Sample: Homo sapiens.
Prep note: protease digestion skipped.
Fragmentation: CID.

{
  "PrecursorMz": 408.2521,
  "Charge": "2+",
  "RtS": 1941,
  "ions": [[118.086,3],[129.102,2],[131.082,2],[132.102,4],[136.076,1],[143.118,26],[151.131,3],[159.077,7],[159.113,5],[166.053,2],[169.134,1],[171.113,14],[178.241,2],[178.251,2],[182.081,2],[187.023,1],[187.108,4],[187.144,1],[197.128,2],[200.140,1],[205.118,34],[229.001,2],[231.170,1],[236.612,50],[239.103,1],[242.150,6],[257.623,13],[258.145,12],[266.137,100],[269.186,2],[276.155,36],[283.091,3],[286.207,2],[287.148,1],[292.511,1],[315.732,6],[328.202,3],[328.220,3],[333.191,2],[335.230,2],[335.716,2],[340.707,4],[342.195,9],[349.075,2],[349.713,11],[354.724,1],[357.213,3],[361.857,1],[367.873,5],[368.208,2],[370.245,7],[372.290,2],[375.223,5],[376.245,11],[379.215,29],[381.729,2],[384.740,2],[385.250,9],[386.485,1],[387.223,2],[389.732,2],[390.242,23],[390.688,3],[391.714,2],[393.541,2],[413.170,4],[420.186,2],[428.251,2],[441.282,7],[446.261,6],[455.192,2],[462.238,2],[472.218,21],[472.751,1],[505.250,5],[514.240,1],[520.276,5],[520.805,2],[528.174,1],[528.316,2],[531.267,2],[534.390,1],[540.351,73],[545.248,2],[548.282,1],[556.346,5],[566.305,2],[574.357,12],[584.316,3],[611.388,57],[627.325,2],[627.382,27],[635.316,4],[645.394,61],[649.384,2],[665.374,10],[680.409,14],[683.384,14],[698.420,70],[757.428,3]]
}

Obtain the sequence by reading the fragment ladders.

The 2+ precursor at m/z 408.2521 corresponds to a neutral mass of 814.490 Da.

y series (read from the C-terminus; start 19.018, water plus a proton):
y1 118.086: +99.068 = V
y2 205.118: +87.032 = S
y3 276.155: +71.037 = A
y4 375.223: +99.068 = V
y5 446.261: +71.038 = A
y6 574.357: +128.096 = K
y7 645.394: +71.037 = A
What remains between the final y ion and the whole peptide (MH+)? 170.10 = possibly A + V, or G + L/I (order not shown)

We read the b series from the N-terminus, starting from a proton (1.007):
b2 171.113: +170.106 = possibly A + V, or G + L/I (order not shown)
b3 242.150: +71.037 = A
b4 370.245: +128.095 = K
b5 441.282: +71.037 = A
b6 540.351: +99.069 = V
b7 611.388: +71.037 = A
b8 698.420: +87.032 = S
Difference between MH+ less water and the last b ion: 99.07 = V

These steps get as far as <gap 170.106>AKAVASV, leaving the gaps open.

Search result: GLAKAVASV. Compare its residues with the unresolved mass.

- GL: calculated 170.106, observed 170.106
Peptide mass: 814.491 Da (calculated).

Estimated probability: 99%
What each peak is:
118.086 y1
205.118 y2
276.155 y3
375.223 y4
446.261 y5
574.357 y6
645.394 y7
171.113 b2
242.150 b3
370.245 b4
441.282 b5
540.351 b6
611.388 b7
698.420 b8
349.713 b8 2+
187.108 y2-H2O
258.145 y3-H2O
357.213 y4-H2O
428.251 y5-H2O
556.346 y6-H2O
627.382 y7-H2O
680.409 b8-H2O
340.707 b8-H2O 2+
143.118 a2
131.082 internal AS-CO
159.077 internal AS
200.140 internal AK